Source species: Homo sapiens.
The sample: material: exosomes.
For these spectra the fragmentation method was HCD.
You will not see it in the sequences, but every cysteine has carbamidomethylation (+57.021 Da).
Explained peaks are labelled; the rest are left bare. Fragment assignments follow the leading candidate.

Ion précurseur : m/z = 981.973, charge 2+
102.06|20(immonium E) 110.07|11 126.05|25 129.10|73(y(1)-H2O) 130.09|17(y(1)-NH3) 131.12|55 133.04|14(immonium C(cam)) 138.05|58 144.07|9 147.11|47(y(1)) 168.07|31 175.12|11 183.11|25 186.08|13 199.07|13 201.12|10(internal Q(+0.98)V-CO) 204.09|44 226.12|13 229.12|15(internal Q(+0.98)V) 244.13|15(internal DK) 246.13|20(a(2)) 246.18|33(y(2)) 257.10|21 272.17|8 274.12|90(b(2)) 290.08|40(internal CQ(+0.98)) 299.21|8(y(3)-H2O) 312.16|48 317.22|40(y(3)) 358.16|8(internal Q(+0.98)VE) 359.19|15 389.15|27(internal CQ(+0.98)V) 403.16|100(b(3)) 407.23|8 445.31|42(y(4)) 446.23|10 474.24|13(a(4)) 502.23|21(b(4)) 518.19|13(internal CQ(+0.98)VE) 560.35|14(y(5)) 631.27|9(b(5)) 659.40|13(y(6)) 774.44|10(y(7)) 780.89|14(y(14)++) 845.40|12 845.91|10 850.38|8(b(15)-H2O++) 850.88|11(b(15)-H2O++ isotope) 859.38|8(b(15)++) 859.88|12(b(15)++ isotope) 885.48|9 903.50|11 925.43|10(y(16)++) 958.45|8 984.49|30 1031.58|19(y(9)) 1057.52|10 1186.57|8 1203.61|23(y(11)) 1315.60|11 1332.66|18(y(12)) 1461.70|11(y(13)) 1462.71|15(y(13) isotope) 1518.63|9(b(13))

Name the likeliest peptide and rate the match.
{"LCQ(+0.98)VEEGDKEDVDKAVK": "high, 99%"}

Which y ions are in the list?
y1, y2, y3, y4, y5, y6, y7, y9, y11, y12, y13, y14 and y16.

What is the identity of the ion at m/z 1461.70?
Assignment for m/z 1461.70: y(13), i.e. the last 13 residues (EEGDKEDVDKAVK), charge 1+.

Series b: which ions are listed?
b2, b3, b4, b5, b13 and b15.